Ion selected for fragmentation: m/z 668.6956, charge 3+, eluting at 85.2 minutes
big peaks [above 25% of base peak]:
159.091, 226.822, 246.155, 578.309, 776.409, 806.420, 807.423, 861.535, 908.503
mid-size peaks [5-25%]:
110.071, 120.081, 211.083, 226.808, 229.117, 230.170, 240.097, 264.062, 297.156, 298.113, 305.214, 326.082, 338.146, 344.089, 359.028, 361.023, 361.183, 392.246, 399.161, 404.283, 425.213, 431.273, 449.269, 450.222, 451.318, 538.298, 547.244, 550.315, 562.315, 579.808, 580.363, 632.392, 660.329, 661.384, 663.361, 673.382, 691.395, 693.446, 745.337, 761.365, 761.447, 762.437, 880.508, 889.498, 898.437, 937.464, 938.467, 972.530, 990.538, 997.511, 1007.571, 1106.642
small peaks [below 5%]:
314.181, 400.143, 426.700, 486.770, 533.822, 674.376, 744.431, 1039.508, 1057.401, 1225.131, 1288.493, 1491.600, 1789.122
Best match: [+304.2071]-VLDEFVVHTLGEN[+0.9840]AR
Reliability: firm
Modified residues: a TMTpro tag on the N-terminus and deamidation on N13
Formula: C83[13C]7H143N21[15N]2O28
Calculated mass: 2003.0648 Da
Cleavages seen: 9 of 14
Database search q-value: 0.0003
Precursor neutral mass: 2003.065 Da
Residues the ladder does not order: L2-D3, E4-F5, H8-T9, G11-E12, A14-R15
Annotation:
mz,ion
246.155,y2
908.503,b5
1007.571,b6
120.081,imm. F
632.392,b3
1106.642,b7
110.071,imm. H
898.437,y8
361.183,y3
305.214,whole tag
404.283,b1
660.329,y6
880.508,a5
547.244,y5
997.511,y9

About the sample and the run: Proteins were digested with trypsin. Instrument used: Orbitrap Fusion Lumos.